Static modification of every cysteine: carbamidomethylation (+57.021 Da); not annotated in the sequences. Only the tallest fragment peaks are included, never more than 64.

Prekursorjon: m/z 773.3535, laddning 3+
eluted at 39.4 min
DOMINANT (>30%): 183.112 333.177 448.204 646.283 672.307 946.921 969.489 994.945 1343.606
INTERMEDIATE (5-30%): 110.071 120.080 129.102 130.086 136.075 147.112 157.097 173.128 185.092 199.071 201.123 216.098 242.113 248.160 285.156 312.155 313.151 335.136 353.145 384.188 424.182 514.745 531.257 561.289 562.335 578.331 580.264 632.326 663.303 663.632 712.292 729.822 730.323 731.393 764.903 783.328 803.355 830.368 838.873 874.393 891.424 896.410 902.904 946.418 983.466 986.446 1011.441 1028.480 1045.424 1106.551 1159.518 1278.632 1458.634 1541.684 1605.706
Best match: ISEPSGAAFDPSMHCVALN(deam)GEK, probability 99%
PTMs: deamidation on N19; Formula: C98H152N26O35S2; Theoretical neutral mass: 2317.0355 Da; Precursor mass error: +1.4 ppm; Intensity explained: 75%; Bond coverage: 18 of 21; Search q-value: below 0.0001
Labelled peaks:
y12++: 672.307
y12: 1343.606
y4: 448.204
y3: 333.177
b2-H2O: 183.112
y19++: 994.945
y18++ isotope: 946.921
y15++: 838.873
b3-H2O: 312.155
y9: 1028.480
y8: 891.424
y6: 632.326
y14++: 803.355
y19+++: 663.632
immonium H: 110.071
y1-H2O: 129.102
y1: 147.112
int. PSGA: 313.151
int. PS: 185.092
y18++: 946.418
y13: 1458.634
int. PSGAA: 384.188
y17++: 902.904
y13++ isotope: 730.323
b2: 201.123
int. PS-CO: 157.097
y13++: 729.822
y5: 561.289
a2: 173.128
y12-H2O++: 663.303
int. PSG: 242.113
y7: 731.393
y16++: 874.393
immonium F: 120.080
int. SGA: 216.098
y9++: 514.745
int. PSGAAF: 531.257
int. PSMHCV: 712.292
y1-NH3: 130.086
b12: 1159.518
y15-NH3++: 830.368
y14: 1605.706
y10++: 580.264

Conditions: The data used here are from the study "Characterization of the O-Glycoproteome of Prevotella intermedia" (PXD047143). The biological material was derived from Prevotella intermedia ATCC 25611 = DSM 20706. Sample details: strain: ATCC 25611. The digestion used trypsin. Instrument = Orbitrap Fusion Lumos.